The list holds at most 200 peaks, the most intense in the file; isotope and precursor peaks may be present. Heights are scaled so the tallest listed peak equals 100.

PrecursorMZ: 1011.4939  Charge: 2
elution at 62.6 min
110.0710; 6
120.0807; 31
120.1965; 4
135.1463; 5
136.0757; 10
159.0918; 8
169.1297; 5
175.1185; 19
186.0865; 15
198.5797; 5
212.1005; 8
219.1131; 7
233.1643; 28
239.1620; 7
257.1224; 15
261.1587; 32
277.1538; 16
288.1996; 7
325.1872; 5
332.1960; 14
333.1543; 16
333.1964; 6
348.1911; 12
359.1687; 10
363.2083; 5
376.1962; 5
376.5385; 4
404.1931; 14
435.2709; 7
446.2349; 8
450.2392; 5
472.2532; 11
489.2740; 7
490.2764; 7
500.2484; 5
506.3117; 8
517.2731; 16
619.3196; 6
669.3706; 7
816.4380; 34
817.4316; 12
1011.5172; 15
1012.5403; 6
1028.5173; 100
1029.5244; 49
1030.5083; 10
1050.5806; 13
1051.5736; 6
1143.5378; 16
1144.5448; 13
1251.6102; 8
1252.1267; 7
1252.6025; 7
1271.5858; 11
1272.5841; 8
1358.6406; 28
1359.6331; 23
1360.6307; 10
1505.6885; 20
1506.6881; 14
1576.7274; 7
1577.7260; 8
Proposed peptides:
1. LFANAFSQDPDFYAFIR 0.99
Modified residues: none
Error: +2.4 ppm
Intensity explained: 74%
Backbone bonds with an ion: 14 of 16
Peaks accounted for: [(175.1185, "y1"), (288.1996, "y2"), (435.2709, "y3"), (506.3117, "y4"), (669.3706, "y5"), (816.4380, "y6"), (1028.5173, "y8"), (1143.5378, "y9"), (1271.5858, "y10"), (1358.6406, "y11"), (1505.6885, "y12"), (1576.7274, "y13"), (261.1587, "b2"), (332.1960, "b3"), (446.2349, "b4"), (517.2731, "b5"), (489.2740, "y4-17"), (500.2484, "b5-17"), (233.1643, "a2"), (186.0865, "internal AN"), (219.1131, "internal FA"), (257.1224, "internal ANA"), (333.1543, "internal FAN"), (404.1931, "internal FANA"), (120.0807, "Imm-F"), (136.0757, "Imm-Y"), (333.1964, "b3 M+1"), (1029.5244, "y8 M+1"), (1144.5448, "y9 M+1"), (1272.5841, "y10 M+1"), (1359.6331, "y11 M+1"), (1360.6307, "y11 M+2"), (1506.6881, "y12 M+1"), (1577.7260, "y13 M+1")]

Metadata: Protease: trypsin. Spectra were recorded on Q Exactive using HCD fragmentation.